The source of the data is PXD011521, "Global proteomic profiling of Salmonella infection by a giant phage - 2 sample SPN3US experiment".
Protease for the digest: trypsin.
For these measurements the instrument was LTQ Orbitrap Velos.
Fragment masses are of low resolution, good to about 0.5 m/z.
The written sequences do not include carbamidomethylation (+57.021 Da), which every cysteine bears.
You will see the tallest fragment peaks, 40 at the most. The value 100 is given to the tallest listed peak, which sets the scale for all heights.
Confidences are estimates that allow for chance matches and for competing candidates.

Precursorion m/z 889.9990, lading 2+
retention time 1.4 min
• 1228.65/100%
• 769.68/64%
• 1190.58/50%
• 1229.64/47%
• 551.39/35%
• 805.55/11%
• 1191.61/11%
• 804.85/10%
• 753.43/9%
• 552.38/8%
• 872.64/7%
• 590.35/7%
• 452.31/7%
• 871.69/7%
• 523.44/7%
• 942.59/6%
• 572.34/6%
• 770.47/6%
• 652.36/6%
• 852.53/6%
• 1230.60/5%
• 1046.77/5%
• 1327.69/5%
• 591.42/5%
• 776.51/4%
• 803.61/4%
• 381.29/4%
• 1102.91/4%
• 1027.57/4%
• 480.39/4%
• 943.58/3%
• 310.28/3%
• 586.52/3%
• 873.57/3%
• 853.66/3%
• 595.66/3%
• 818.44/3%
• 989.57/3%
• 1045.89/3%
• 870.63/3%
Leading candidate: AVAPLVPAADALVLDSTR [probable]
PTMs: none; Intensity explained: 60%; Bonds covered: 6 of 17; Residues the ladder does not order: A1-V2, P4-L5, P7-A9, D10-A11, L12-R18
Fragment ions:
• 1228.65/100% y12
• 769.68/64% y15++
• 1190.58/50% none
• 1229.64/47% y12 M+1
• 551.39/35% b6
• 805.55/11% none
• 1191.61/11% none
• 804.85/10% y16++
• 753.43/9% none
• 552.38/8% b6 M+1
• 872.64/7% none
• 590.35/7% none
• 452.31/7% b5
• 871.69/7% none
• 523.44/7% a6
• 942.59/6% none
• 572.34/6% none
• 770.47/6% none
• 652.36/6% none
• 852.53/6% none
• 1230.60/5% none
• 1046.77/5% none
• 1327.69/5% y13
• 591.42/5% none
• 776.51/4% none
• 803.61/4% y7
• 381.29/4% none
• 1102.91/4% none
• 1027.57/4% none
• 480.39/4% none
• 943.58/3% none
• 310.28/3% none
• 586.52/3% none
• 873.57/3% none
• 853.66/3% none
• 595.66/3% none
• 818.44/3% none
• 989.57/3% y9
• 1045.89/3% none
• 870.63/3% none